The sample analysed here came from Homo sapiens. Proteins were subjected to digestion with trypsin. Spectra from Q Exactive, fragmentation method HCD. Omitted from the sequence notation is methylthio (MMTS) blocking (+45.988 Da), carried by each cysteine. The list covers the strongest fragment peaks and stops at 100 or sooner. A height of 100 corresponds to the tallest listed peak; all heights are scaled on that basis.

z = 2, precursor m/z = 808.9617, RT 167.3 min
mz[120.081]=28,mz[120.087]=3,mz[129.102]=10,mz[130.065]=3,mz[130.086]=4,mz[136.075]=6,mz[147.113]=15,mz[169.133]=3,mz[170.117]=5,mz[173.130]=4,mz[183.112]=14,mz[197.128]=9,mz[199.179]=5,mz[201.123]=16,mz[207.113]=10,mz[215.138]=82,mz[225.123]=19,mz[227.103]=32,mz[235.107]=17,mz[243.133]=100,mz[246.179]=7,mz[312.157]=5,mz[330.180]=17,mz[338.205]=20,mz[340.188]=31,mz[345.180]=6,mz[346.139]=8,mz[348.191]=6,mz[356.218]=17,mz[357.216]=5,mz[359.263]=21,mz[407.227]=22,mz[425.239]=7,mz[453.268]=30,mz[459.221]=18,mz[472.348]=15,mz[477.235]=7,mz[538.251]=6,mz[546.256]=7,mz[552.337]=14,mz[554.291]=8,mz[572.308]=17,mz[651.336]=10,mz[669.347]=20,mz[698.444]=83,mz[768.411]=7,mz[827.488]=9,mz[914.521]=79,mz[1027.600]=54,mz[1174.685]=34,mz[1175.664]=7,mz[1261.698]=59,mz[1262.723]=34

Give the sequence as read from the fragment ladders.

Precursor: m/z 808.9617; charge: 2+; neutral mass: 1615.909 Da.

Beginning at water plus a proton (19.018), read the y ions from the C-terminus:
y1 147.113: +128.095 = K
y2 246.179: +99.066 = V
y3 359.263: +113.084 = L/I
y4 472.348: +113.085 = L/I
y6 698.444: +226.096 = a gap consistent with E + P
y7 827.488: +129.044 = E
y8 914.521: +87.033 = S
y9 1027.600: +113.079 = L/I
y10 1174.685: +147.085 = F
y11 1261.698: +87.013 = S
What remains between the final y ion and the whole peptide (MH+)? 355.22 = residues not identified by this step

In the b series, reading runs from the N-terminus and begins at a proton (1.007):
b2 243.133: +242.126 = a gap consistent with E + L/I, or K + N
b3 356.218: +113.085 = L/I

Together the steps give (242.126 Da)LSFLSE(226.096 Da)LLVK, with each open stretch written as its mass. L = Leu or Ile.

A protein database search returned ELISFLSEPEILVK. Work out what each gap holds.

EL weighs 242.127, for the gap of 242.126.
PE weighs 226.095, for the gap of 226.096.
Calculated mass 1615.907 Da; observed 1615.909 Da.

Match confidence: firm
Assignments: b2 243.133; y6 698.444; a2 215.138; y8 914.521; y11 1261.698; y9 1027.600; y10 1174.685; int. EP 227.103; int. PEI 340.188; int. PEIL 453.268; imm F 120.081; y3 359.263; b3-H2O 338.205; b2-H2O 225.123; b5-H2O 572.308; int. SF 235.107; b3 356.218; int. ISF-H2O 330.180; int. IS 201.123; y1 147.113; y4 472.348; int. IS-H2O 183.112; int. PEILV 552.337; int. SF-CO 207.113; y1-H2O 129.102; y7 827.488; b4-H2O 425.239; int. FLSE 477.235; y2 246.179; int. ISF 348.191; y1-NH3 130.086; int. IS-CO 173.130